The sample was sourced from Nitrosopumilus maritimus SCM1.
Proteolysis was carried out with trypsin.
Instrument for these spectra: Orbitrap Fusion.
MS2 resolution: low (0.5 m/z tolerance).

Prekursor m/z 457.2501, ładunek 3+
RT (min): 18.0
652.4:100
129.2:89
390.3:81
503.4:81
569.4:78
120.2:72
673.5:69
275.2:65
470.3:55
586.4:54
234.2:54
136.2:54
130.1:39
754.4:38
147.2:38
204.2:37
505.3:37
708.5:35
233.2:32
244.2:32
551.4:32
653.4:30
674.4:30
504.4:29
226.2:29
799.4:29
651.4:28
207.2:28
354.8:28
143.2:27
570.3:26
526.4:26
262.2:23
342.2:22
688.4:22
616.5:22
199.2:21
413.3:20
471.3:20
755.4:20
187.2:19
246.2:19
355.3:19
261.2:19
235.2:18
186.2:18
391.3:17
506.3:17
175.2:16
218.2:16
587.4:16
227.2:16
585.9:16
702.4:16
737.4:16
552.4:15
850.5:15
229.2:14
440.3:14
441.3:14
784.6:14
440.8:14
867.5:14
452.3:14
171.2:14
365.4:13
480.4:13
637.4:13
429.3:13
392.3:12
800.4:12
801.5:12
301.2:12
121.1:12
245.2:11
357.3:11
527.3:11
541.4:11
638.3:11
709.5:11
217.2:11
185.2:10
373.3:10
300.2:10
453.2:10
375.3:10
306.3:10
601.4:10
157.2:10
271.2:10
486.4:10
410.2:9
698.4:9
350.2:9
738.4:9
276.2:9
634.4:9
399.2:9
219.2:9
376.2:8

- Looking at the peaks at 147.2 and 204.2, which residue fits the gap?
  The difference is 57.0, which corresponds to glycine (G), residue mass 57.0.

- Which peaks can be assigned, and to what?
  147.2 is y1, 204.2 is y2, 275.2 is y3, 390.3 is y4, 503.4 is y5, 616.5 is y6, 673.5 is y7, 226.2 is b2, 355.3 is b3, 470.3 is b4, 569.4 is b5, 754.4 is b7, 867.5 is b8, 129.2 is y1-H2O, 186.2 is y2-H2O, 187.2 is y2-NH3, 373.3 is y4-NH3, 452.3 is b4-H2O, 551.4 is b5-H2O, 391.3 is y4+i, 471.3 is b4+i, 504.4 is y5+i, 570.3 is b5+i, 674.4 is y7+i, 755.4 is b7+i

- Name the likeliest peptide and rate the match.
  KPEDVQGLIDAGK, probability 0.99